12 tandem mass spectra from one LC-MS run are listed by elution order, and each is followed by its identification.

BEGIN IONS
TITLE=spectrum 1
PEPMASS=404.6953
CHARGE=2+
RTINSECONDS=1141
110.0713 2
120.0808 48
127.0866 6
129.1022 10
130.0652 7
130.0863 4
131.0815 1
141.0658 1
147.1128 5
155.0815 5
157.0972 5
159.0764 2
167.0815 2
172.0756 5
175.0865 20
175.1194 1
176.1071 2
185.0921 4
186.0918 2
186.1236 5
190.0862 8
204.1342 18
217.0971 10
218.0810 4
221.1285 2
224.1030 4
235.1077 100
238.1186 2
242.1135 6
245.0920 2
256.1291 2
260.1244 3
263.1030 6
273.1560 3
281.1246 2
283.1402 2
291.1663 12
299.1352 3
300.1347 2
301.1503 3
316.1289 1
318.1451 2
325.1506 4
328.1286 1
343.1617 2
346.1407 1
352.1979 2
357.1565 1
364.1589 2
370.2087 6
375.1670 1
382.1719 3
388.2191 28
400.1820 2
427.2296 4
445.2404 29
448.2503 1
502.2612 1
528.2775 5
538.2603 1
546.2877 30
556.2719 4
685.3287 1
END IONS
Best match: DFTGPSGK, 99%
Bond coverage: 6 of 7 | Protein match: EMILIN-1 (Emilin1, Q99K41) | Location: 812-819 | Precursor neutral mass: 807.376 Da
Annotated peaks: F immonium = 120.0808 | int(GP-CO) = 127.0866 | y1-H2O = 129.1022 | y1-NH3 = 130.0863 | int(TG-CO) = 131.0815 | int(TG-H2O) = 141.0658 | y1 = 147.1128 | int(GP) = 155.0815 | int(PS-CO) = 157.0972 | int(TG) = 159.0764 | int(PS-H2O) = 167.0815 | int(PS) = 185.0921 | y2-H2O = 186.1236 | y2 = 204.1342 | int(GPS-H2O) = 224.1030 | a2 = 235.1077 | int(TGP-H2O) = 238.1186 | int(GPS) = 242.1135 | b2-H2O = 245.0920 | int(TGP) = 256.1291 | b2 = 263.1030 | y3-H2O = 273.1560 | y3 = 291.1663 | int(GPSG) = 299.1352 | int(TGPS) = 343.1617 | b3-H2O = 346.1407 | y4-H2O = 370.2087 | y4 = 388.2191 | y5-H2O = 427.2296 | y5 = 445.2404 | y6-H2O = 528.2775 | y6 = 546.2877

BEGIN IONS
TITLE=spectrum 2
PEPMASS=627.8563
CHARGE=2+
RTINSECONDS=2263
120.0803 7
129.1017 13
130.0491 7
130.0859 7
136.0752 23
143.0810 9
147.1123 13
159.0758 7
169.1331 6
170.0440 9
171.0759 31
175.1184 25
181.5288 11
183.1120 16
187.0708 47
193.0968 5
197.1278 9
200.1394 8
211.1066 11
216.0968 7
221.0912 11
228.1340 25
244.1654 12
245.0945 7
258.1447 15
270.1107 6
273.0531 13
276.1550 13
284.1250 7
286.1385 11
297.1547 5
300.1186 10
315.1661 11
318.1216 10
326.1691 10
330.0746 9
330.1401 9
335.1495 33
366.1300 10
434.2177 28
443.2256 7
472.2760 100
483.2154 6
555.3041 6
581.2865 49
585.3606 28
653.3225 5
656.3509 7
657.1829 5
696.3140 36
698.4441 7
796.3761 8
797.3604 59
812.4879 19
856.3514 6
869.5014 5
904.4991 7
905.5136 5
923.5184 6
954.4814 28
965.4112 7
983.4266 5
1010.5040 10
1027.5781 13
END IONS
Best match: LNSQNILPVEK, 99%
Bond coverage: 8 of 10 | Protein match: Acyl-coenzyme A amino acid N-acyltransferase 2 (Acnat2, Q8BGG9) | Location: 306-316 | Precursor neutral mass: 1253.698 Da
Annotated peaks: y1-H2O = 129.1017 | y1-NH3 = 130.0859 | y1 = 147.1123 | a2 = 200.1394 | b2-NH3 = 211.1066 | b2 = 228.1340 | y2-H2O = 258.1447 | y2 = 276.1550 | b3-H2O = 297.1547 | b3 = 315.1661 | int(PVE) = 326.1691 | int(NSQ) = 330.1401 | b4 = 443.2256 | y4 = 472.2760 | y5 = 585.3606 | b6-NH3 = 653.3225 | y6 = 698.4441 | y7 = 812.4879 | y8-NH3 = 923.5184 | y9 = 1027.5781

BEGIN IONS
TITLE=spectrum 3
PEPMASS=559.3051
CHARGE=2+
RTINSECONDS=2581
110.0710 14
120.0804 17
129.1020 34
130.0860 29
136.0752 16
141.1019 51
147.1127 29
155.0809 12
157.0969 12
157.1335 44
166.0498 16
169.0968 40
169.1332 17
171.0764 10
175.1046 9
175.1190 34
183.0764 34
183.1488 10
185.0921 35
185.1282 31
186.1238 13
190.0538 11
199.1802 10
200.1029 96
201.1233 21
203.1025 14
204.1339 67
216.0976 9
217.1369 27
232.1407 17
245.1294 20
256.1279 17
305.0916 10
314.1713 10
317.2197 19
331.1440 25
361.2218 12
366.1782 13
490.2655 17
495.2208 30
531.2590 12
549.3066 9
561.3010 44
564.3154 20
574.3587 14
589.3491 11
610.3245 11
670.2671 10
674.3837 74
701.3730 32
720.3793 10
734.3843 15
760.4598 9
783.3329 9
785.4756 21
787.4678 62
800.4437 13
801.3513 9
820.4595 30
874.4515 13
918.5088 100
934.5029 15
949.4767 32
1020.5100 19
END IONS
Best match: AQMLLAEVSR, 99%
Bond coverage: 7 of 9 | Protein match: Coiled-coil domain-containing protein 88B (Ccdc88b, Q4QRL3) | Location: 1173-1182 | Precursor neutral mass: 1116.596 Da
Annotated peaks: y1 = 175.1190 | b2-NH3 = 183.0764 | b2 = 200.1029 | int(LAE) = 314.1713 | b3 = 331.1440 | y3 = 361.2218 | y4 = 490.2655 | y5 = 561.3010 | y6 = 674.3837 | y7 = 787.4678 | y8 = 918.5088

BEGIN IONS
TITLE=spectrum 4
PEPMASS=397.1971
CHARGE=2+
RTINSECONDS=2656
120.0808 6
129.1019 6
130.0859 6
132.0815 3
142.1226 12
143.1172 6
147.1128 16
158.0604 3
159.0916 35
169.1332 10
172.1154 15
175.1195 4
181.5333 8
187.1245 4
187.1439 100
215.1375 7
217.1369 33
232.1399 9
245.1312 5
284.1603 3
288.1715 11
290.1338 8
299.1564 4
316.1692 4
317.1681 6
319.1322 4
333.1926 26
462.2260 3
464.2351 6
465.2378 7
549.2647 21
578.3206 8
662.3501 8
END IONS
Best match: MLSTEGR, 95%
Bond coverage: 5 of 6 | Protein match: Heterogeneous nuclear ribonucleoprotein H2 (Hnrnph2, P70333) | Location: 2-8 | Precursor neutral mass: 792.380 Da
Annotated peaks: y1 = 175.1195 | a2 = 217.1369 | y2 = 232.1399 | b2 = 245.1312 | y4 = 462.2260 | y5 = 549.2647 | y6 = 662.3501

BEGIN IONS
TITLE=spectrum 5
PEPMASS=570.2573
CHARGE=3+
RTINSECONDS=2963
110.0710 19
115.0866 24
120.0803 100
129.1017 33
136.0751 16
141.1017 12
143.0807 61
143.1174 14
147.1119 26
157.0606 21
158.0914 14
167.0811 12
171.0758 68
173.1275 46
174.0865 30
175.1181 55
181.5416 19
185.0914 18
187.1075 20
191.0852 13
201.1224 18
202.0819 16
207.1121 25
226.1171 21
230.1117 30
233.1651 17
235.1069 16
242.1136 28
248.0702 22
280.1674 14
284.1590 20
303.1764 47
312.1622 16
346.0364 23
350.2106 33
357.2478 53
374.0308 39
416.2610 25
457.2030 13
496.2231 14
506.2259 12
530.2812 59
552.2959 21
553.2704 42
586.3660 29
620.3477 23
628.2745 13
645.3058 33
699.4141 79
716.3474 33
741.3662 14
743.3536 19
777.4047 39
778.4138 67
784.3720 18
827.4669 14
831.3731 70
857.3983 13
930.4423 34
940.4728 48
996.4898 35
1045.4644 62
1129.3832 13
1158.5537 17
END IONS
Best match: NSDSFIDVDADFHAR, 99%
Bond coverage: 9 of 14 | Protein match: Terminal uridylyltransferase 7 (Tut7, Q5BLK4) | Location: 378-392 | Precursor neutral mass: 1707.750 Da
Annotated peaks: H immonium = 110.0710 | F immonium = 120.0803 | y1-NH3 = 158.0914 | a2 = 174.0865 | y1 = 175.1181 | b2 = 202.0819 | y4 = 530.2812 | y5 = 645.3058 | y6 = 716.3474 | y7 = 831.3731 | y8 = 930.4423 | y9 = 1045.4644 | y10 = 1158.5537

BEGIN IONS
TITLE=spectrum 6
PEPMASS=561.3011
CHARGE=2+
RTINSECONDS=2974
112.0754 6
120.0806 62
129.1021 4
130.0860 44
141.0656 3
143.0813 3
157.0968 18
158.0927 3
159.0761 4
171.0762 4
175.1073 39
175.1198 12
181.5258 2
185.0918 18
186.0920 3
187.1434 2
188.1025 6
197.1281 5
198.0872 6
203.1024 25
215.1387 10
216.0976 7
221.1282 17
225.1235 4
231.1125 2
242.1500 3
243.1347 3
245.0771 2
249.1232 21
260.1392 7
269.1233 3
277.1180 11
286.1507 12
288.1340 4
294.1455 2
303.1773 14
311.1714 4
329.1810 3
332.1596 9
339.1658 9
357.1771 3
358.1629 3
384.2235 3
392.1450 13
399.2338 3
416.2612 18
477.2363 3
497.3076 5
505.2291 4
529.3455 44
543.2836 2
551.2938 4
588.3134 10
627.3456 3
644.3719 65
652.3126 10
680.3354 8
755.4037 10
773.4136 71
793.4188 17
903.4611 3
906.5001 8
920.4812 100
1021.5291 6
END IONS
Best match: NTILEQFTR, 99%
Bond coverage: 5 of 8 | Protein match: Interferon-induced helicase C domain-containing protein 1 (Ifih1, Q8R5F7) | Location: 706-714 | Precursor neutral mass: 1120.588 Da
Annotated peaks: F immonium = 120.0806 | y1-NH3 = 158.0927 | y1 = 175.1198 | a2 = 188.1025 | b2-H2O = 198.0872 | b2 = 216.0976 | b3-H2O = 311.1714 | b3 = 329.1810 | y5-NH3^2 = 332.1596 | y4 = 551.2938 | y5 = 680.3354 | y6 = 793.4188 | y7 = 906.5001
Further peaks fit a co-eluting peptide: TTFEDLIQR/2 at m/z 561.79, with b2 = 203.1024 | y2 = 303.1773 | y3 = 416.2612 | y4 = 529.3455 | y5 = 644.3719 | y6 = 773.4136 | y7 = 920.4812 | y8 = 1021.5291

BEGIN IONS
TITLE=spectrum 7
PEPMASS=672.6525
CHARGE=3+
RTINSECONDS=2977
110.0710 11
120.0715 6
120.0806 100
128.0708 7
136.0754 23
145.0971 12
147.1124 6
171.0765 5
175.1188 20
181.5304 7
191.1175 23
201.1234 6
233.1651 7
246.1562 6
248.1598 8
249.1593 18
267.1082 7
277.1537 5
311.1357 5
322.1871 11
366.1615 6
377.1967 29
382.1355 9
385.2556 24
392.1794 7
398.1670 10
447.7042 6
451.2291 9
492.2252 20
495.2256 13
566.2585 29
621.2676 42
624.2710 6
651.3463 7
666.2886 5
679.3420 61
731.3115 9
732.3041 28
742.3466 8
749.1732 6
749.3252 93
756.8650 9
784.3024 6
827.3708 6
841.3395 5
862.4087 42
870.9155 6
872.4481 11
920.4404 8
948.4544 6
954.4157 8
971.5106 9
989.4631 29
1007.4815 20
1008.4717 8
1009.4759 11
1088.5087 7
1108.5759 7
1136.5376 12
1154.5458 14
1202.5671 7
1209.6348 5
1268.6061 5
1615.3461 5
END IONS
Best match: ALHEDLPSGSFIQEDMAR, 99%
Bond coverage: 13 of 17 | Protein match: Sushi, von Willebrand factor type A, EGF and pentraxin domain-containing protein 1 (Svep1, A2AVA0) | Location: 260-277 | Precursor neutral mass: 2014.936 Da
Annotated peaks: H immonium = 110.0710 | F immonium = 120.0806 | y1 = 175.1188 | y2 = 246.1562 | int(HE) = 267.1082 | y5^2 = 311.1357 | b3 = 322.1871 | y6-H2O^2 = 366.1615 | y3 = 377.1967 | int(HED) = 382.1355 | b4 = 451.2291 | y4 = 492.2252 | b5 = 566.2585 | y5 = 621.2676 | a6 = 651.3463 | b6 = 679.3420 | y6-H2O = 731.3115 | y6-NH3 = 732.3041 | y6 = 749.3252 | y7 = 862.4087 | b9 = 920.4404 | b10-H2O = 989.4631 | b10 = 1007.4815 | precursor^2 = 1008.4717 | y8 = 1009.4759 | b11-H2O = 1136.5376 | b11 = 1154.5458

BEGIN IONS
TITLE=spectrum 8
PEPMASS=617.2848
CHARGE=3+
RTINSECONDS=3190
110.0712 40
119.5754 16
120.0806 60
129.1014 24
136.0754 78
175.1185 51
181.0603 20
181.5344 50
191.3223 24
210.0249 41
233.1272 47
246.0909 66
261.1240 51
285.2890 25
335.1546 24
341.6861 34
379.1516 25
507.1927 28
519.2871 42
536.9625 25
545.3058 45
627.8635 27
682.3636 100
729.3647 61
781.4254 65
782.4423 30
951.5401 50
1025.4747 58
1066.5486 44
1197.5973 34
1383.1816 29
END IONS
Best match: MNM[Oxidation]PYMDAVVHEIQR, 98%
Bond coverage: 9 of 14 | Protein match: Cytochrome P450 2E1 (Cyp2e1, Q05421) | Location: 345-359 | Precursor neutral mass: 1848.833 Da
Annotated peaks: H immonium = 110.0712 | Y immonium = 136.0754 | y1 = 175.1185 | int(PY-CO) = 233.1272 | b2 = 246.0909 | int(PY) = 261.1240 | y5^2 = 341.6861 | int(PYMD) = 507.1927 | y4 = 545.3058 | y5 = 682.3636 | y12^2 = 729.3647 | y6 = 781.4254 | y8 = 951.5401 | y9 = 1066.5486 | y10 = 1197.5973

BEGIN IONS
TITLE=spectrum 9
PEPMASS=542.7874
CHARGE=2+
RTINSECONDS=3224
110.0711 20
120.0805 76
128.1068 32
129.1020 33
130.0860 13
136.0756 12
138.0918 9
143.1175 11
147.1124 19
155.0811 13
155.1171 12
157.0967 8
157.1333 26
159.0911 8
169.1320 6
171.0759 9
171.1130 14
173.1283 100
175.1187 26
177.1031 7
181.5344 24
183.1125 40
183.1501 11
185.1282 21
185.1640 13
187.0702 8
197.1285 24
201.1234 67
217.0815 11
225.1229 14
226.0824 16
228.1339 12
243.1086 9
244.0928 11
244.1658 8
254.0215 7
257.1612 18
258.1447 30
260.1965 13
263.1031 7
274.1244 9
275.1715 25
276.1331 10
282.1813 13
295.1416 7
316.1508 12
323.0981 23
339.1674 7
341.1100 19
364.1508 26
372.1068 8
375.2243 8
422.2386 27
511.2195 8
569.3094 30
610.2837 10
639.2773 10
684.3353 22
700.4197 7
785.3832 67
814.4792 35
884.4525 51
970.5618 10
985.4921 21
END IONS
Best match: VTVTDFFQK, 99%
Bond coverage: 8 of 8 | Protein match: Rhophilin-2 (Rhpn2, Q8BWR8) | Location: 490-498 | Precursor neutral mass: 1083.560 Da
Annotated peaks: F immonium = 120.0805 | y1-H2O = 129.1020 | y1-NH3 = 130.0860 | y1 = 147.1124 | a2 = 173.1283 | b2-H2O = 183.1125 | b2 = 201.1234 | int(TD) = 217.0815 | y2-H2O = 257.1612 | y2-NH3 = 258.1447 | int(DF) = 263.1031 | y2 = 275.1715 | int(FQ) = 276.1331 | b3-H2O = 282.1813 | int(FF) = 295.1416 | int(VTD) = 316.1508 | int(TDF) = 364.1508 | y3 = 422.2386 | int(TDFF) = 511.2195 | y4 = 569.3094 | y5 = 684.3353 | y6 = 785.3832 | y7 = 884.4525 | y8 = 985.4921

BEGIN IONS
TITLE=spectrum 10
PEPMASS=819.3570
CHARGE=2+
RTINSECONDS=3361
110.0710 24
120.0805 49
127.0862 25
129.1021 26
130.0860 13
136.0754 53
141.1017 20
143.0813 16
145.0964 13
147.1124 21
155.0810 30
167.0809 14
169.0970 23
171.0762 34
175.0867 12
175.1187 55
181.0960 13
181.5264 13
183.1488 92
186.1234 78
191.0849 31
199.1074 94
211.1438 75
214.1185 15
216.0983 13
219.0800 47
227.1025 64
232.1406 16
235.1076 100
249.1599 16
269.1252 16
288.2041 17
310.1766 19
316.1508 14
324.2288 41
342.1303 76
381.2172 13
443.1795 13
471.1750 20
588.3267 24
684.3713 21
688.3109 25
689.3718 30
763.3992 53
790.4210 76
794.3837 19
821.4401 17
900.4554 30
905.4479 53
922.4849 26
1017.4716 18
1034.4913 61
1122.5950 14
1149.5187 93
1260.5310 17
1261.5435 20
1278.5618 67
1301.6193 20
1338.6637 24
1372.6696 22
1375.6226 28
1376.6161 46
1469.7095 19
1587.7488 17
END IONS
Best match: DFPEDEDTTNWLR, 99%
Bond coverage: 10 of 12 | Protein match: Neutrophil cytosol factor 4 (Ncf4, P97369) | Location: 229-241 | Precursor neutral mass: 1636.699 Da
Annotated peaks: F immonium = 120.0805 | y1 = 175.1187 | a2 = 235.1076 | y2 = 288.2041 | int(PED) = 342.1303 | int(PEDE) = 471.1750 | y4 = 588.3267 | y11^2 = 688.3109 | y5 = 689.3718 | y6 = 790.4210 | y7 = 905.4479 | y8-NH3 = 1017.4716 | y8 = 1034.4913 | y9 = 1149.5187 | y10-NH3 = 1261.5435 | y10 = 1278.5618 | y11 = 1375.6226 | y11 M+1 = 1376.6161

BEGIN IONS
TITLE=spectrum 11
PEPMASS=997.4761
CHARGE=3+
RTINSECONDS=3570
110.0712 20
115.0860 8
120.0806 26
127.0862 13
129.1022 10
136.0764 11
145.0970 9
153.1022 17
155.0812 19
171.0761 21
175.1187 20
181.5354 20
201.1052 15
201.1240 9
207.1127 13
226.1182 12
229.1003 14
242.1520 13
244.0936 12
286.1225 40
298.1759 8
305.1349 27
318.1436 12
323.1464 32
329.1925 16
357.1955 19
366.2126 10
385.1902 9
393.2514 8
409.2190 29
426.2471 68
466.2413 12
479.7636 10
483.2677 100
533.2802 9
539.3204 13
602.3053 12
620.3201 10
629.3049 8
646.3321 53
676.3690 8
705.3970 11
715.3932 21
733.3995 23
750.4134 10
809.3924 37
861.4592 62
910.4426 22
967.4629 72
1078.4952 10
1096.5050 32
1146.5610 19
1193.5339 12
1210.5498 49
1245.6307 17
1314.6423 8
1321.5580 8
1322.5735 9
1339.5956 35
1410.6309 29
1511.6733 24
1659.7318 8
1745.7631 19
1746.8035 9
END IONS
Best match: GQHPLSIQPMGVSFTAENEGTYYGPPGR, 99%
Bond coverage: 21 of 27 | Protein match: Ceruloplasmin (Cp, Q61147) | Location: 468-495 | Precursor neutral mass: 2989.406 Da
Annotated peaks: H immonium = 110.0712 | F immonium = 120.0806 | int(GP-CO) = 127.0862 | Y immonium = 136.0764 | int(GP) = 155.0812 | y1 = 175.1187 | int(PM-CO) = 201.1052 | int(LS) = 201.1240 | int(QP) = 226.1182 | int(PM) = 229.1003 | int(IQ) = 242.1520 | int(EN) = 244.0936 | int(PMG) = 286.1225 | int(PLS) = 298.1759 | b3-H2O = 305.1349 | int(YGP) = 318.1436 | b3 = 323.1464 | y3 = 329.1925 | int(PMGV) = 385.1902 | y4-NH3 = 409.2190 | y4 = 426.2471 | y5-NH3 = 466.2413 | b9^2 = 479.7636 | y5 = 483.2677 | b5 = 533.2802 | int(PLSIQ) = 539.3204 | b6-H2O = 602.3053 | b6 = 620.3201 | y6-NH3 = 629.3049 | y6 = 646.3321 | b7-H2O = 715.3932 | b7 = 733.3995 | y7 = 809.3924 | b8 = 861.4592 | y8 = 910.4426 | y9 = 967.4629 | y10-H2O = 1078.4952 | y10 = 1096.5050 | b11 = 1146.5610 | y11-NH3 = 1193.5339 | y11 = 1210.5498 | b12 = 1245.6307 | y12-NH3 = 1322.5735 | y12 = 1339.5956 | y13 = 1410.6309 | y14 = 1511.6733 | y16 = 1745.7631

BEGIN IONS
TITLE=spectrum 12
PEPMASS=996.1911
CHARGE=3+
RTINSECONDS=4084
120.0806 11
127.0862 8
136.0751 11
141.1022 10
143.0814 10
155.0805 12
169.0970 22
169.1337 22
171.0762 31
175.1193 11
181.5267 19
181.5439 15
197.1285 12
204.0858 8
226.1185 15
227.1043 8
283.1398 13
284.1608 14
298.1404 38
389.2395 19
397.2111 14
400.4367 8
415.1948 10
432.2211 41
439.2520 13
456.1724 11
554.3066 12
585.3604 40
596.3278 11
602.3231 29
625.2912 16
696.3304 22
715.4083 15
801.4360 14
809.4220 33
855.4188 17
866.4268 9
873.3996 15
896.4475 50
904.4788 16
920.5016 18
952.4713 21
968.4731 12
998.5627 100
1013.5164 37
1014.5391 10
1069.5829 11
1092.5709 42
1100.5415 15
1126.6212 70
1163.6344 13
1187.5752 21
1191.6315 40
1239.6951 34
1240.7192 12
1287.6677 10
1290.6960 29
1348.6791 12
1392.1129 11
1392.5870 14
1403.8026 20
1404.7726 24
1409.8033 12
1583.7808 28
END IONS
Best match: ASALSEHISPVVVIPAEVSSPDSEPVLEK, 90%
Bond coverage: 13 of 28 | Protein match: Huntingtin-interacting protein 1 (Hip1, Q8VD75) | Location: 301-329 | Precursor neutral mass: 2985.551 Da
Annotated peaks: int(SPV) = 284.1608 | int(PAE) = 298.1404 | y3 = 389.2395 | int(PAEV) = 397.2111 | int(EPVL) = 439.2520 | y5 = 585.3604 | b12^2 = 596.3278 | b7 = 696.3304 | y7 = 801.4360 | b8 = 809.4220 | b9 = 896.4475 | y9 = 1013.5164 | b11 = 1092.5709 | y10 = 1100.5415 | a12 = 1163.6344 | y11 = 1187.5752 | b12 = 1191.6315 | b13 = 1290.6960 | b14 = 1403.8026 | y15 = 1583.7808

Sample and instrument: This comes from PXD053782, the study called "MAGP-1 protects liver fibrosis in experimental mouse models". The material is from Mus musculus. Conditions of this sample: material: liver extracellular matrix scaffold; genotype: wild type (Mfap2+/+ littermate); treatment: carbon tetrachloride (CCl4) injection; time: 8 weeks of CCl4; extract: decellularized insoluble matrix, in-solution digest. Cleavage enzyme: trypsin. Measured on LTQ Orbitrap Elite (HCD).